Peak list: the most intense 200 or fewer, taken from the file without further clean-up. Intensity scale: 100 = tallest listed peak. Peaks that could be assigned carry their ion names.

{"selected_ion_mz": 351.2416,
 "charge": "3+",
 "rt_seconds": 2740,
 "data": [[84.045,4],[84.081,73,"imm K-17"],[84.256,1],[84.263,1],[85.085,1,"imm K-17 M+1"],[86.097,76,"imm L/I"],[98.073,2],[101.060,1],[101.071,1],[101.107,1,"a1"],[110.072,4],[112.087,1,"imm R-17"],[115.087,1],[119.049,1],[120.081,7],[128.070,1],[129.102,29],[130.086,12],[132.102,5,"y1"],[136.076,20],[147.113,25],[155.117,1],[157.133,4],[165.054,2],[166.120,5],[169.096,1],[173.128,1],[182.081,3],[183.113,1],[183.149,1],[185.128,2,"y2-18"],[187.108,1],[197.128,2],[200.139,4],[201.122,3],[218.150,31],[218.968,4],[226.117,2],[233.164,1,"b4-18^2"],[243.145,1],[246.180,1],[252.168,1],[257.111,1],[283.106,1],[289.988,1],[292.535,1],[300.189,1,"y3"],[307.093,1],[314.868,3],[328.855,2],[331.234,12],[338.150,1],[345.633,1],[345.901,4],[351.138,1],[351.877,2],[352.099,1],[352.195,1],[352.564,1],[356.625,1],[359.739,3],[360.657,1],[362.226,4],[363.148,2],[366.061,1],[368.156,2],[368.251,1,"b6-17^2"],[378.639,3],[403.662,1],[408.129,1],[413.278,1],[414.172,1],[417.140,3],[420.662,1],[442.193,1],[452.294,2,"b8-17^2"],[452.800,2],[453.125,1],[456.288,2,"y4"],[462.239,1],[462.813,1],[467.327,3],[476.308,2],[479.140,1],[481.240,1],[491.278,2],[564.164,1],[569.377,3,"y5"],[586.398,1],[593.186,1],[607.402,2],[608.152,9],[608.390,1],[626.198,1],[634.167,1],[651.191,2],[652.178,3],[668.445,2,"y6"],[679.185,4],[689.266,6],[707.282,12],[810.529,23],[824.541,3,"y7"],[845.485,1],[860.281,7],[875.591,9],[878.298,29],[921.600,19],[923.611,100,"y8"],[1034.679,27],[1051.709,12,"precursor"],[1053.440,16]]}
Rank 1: KVRVLRPAL [almost certain]
Modified residues: none; Calculated mass: 1050.7026 Da; Backbone bonds with an ion: 7 of 8; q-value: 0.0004; Taxon: Homo sapiens

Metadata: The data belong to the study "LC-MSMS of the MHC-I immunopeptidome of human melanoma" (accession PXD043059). Source species: Homo sapiens. The sample: extract: MHC class I immunoprecipitated peptides. Peptides analyzed as is, no protease digest. The instrument used was orbitrap.